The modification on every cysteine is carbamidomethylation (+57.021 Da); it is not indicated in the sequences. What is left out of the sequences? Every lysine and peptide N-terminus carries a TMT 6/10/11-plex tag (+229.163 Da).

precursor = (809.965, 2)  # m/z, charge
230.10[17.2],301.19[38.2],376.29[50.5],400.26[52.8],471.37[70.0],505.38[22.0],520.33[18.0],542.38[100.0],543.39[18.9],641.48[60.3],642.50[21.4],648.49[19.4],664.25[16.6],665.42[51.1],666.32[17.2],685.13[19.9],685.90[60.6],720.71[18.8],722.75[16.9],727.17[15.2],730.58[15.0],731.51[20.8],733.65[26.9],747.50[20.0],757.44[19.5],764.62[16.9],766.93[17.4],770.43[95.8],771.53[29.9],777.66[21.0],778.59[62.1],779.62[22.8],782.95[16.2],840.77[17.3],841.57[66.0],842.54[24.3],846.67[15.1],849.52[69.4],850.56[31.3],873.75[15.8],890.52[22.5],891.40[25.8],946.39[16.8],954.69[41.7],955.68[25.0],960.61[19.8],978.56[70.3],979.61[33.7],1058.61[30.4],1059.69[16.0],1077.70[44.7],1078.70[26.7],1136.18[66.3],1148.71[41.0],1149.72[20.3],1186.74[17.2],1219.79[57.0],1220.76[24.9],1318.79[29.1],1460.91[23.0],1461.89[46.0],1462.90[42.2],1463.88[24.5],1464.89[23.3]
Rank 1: AVAAVEALCEK (firm)
PTMs: only the fixed ones
Molecular formula: C65[13C]8H125N15[15N]2O21S
Intensity explained: 63%
Protein match: Plastid lipid-associated protein/fibrillin conserved domain-containing protein (PECAL_5P18780, A0A8J2X3D5)
Position in protein: 84-94
What each peak is: b(1) 301.19 | y(1) 376.29 | b(2) 400.26 | b(3) 471.37 | y(2) 505.38 | b(4) 542.38 | b(4) 13C 543.39 | b(5) 641.48 | b(5) 13C 642.50 | y(3) 665.42 | y(3) 13C 666.32 | b(6) 770.43 | b(6) 13C 771.53 | y(4) 778.59 | y(4) 13C 779.62 | b(7) 841.57 | b(7) 13C 842.54 | y(5) 849.52 | y(5) 13C 850.56 | b(8) 954.69 | b(8) 13C 955.68 | y(6)-H2O 960.61 | y(6) 978.56 | y(6) 13C 979.61 | y(7) 1077.70 | y(7) 13C 1078.70 | y(8) 1148.71 | y(8) 13C 1149.72 | y(9) 1219.79 | y(9) 13C 1220.76 | y(10) 1318.79

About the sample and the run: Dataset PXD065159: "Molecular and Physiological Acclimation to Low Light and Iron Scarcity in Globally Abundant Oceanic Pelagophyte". Biological source: Pelagomonas calceolata. The sample: strain: CCMP1756; material: cells; medium: Aquil synthetic seawater; mixed conditions: iron replete, deplete and resupply at high and low light, day and night, plus pooled reference; fraction: 9. Protein cleavage by trypsin. Instrument = LTQ Orbitrap Velos; fragmentation = CID. Fragment tolerance: 0.5 m/z.